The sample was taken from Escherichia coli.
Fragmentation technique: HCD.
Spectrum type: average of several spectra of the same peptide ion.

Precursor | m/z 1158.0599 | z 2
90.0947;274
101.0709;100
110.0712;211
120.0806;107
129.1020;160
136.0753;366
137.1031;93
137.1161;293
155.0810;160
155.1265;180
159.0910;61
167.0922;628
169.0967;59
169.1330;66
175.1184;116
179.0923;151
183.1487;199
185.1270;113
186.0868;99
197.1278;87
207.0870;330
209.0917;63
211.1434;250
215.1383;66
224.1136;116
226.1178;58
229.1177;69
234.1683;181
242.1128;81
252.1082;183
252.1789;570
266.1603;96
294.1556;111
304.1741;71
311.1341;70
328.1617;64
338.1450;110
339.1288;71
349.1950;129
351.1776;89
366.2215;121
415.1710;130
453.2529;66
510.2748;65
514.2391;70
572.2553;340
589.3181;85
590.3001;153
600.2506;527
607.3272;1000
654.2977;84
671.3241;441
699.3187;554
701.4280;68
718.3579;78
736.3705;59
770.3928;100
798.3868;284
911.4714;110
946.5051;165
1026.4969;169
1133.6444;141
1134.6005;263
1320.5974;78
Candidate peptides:
1. GQYGH[Carbamidomethyl]VVIDM[Carbamidomethyl]YPLEPGSNPK (confidence 70%)
2. GQYGH[Carbamidomethyl]VVIDMYPLE[Carbamidomethyl]PGSNPK (confidence 15%)
Protein match: Elongation factor G (fusA, P0A6M8)
Protein's organism: Escherichia coli
Marked peaks for the first candidate: 101.0709: Imm-Q; 110.0712: Imm-H; 129.1020: y(1)-H2O; 136.0753: Imm-Y; 186.0868: b(2); 242.1128: int. PGS; 351.1776: int. GH[Carbamidomethyl]V; 415.1710: int. YGH[Carbamidomethyl]; 514.2391: int. YGH[Carbamidomethyl]V; 572.2553: a(5); 600.2506: b(5); 671.3241: a(6); 699.3187: b(6); 770.3928: a(7); 798.3868: b(7); 911.4714: b(8); 1026.4969: b(9)